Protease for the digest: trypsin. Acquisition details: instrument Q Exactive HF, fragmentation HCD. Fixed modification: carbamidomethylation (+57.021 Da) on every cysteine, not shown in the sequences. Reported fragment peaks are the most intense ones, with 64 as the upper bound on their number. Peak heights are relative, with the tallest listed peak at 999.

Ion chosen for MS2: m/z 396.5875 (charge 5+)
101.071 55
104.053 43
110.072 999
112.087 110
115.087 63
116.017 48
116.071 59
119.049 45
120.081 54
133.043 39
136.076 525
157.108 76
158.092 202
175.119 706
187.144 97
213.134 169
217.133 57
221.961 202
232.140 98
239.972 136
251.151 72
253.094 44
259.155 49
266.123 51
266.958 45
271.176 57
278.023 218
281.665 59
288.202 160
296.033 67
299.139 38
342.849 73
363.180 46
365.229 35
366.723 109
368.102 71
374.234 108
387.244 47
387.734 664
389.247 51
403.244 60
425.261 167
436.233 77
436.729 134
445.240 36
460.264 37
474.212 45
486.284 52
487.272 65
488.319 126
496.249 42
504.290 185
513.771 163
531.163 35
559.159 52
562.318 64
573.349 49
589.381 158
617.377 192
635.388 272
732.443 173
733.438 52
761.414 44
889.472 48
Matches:
1. CDHYYTLHQAQHHLR (prob. 0.99)
Modifications: only the fixed ones
Monoisotopic mass: 1977.9016 Da
Precursor error: -0.3 ppm
Share of listed intensity explained: 50%
Bond coverage: 7 of 14
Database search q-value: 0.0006
Precursor neutral mass: 1977.901 Da
Peak annotations:
| m/z | ion |
|---|---|
| 175.12 | y1+ |
| 288.20 | y2+ |
| 425.26 | y3+ |
| 213.13 | y3++ |
| 562.32 | y4+ |
| 281.67 | y4++ |
| 761.41 | y6+ |
| 889.47 | y7+ |
| 445.24 | y7++ |
| 513.77 | y8++ |
| 342.85 | y8+++ |
| 157.11 | y1-H2O+ |
| 158.09 | y1-NH3+ |
| 271.18 | y2-NH3+ |
| 436.73 | y7-NH3++ |
| 133.04 | a1+ |
| 251.15 | LH internal |
| 253.09 | DH internal |
| 266.12 | HQ internal |
| 101.07 | imm(Q) |
| 110.07 | imm(H) |
| 112.09 | imm(R-NH3) |
| 136.08 | imm(Y) |